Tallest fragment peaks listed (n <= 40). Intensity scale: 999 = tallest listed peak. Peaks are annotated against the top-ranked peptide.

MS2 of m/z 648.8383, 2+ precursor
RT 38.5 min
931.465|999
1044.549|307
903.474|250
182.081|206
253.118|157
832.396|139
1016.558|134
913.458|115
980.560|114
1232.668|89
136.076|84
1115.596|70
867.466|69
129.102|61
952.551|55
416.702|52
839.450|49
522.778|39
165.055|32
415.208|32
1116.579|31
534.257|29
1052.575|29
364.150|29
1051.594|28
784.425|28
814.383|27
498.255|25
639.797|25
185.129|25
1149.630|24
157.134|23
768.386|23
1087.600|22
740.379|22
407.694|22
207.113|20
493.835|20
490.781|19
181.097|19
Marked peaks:
- 182.081: y1
- 253.118: y2
- 1052.575: y10
- 1149.630: y11
- 832.396: b8
- 416.702: b8++
- 931.465: b9
- 1044.549: b10
- 522.778: b10++
- 1115.596: b11
- 181.097: b2-CH4SO
- 814.383: b8-H2O
- 407.694: b8-H2O++
- 867.466: b9-CH4SO
- 913.458: b9-H2O
- 1051.594: b11-CH4SO
- 903.474: a9
- 1016.558: a10
- 157.134: internal-IA-CO
- 185.129: internal-IA
- 136.076: immonium Y
Possible identities:
1) M(ox)PLSRGSSVIAY, 99%
Mods: oxidation on M1; Share of listed intensity explained: 80%; Bond coverage: 6 of 11; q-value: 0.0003; Taxon: Homo sapiens; Precursor neutral mass: 1295.662 Da; Residues the ladder does not order: L3-S8

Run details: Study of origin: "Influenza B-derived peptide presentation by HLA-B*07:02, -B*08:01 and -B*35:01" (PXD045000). This one is from Homo sapiens. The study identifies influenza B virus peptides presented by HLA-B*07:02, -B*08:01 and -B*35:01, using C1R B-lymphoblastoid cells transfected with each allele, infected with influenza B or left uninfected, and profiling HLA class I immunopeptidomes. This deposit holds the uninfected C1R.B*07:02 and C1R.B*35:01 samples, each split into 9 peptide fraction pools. Conditions of this sample: strain: C1R.B*35:01; material: B-lymphoblastoid cells; genotype: transfected with HLA-B*35:01; treatment: uninfected; extract: HLA class I peptides immunopurified with W6/32 antibody; fraction: pool 8. Digestion protocol: none (no protease). Mass spectrometer used: Q Exactive.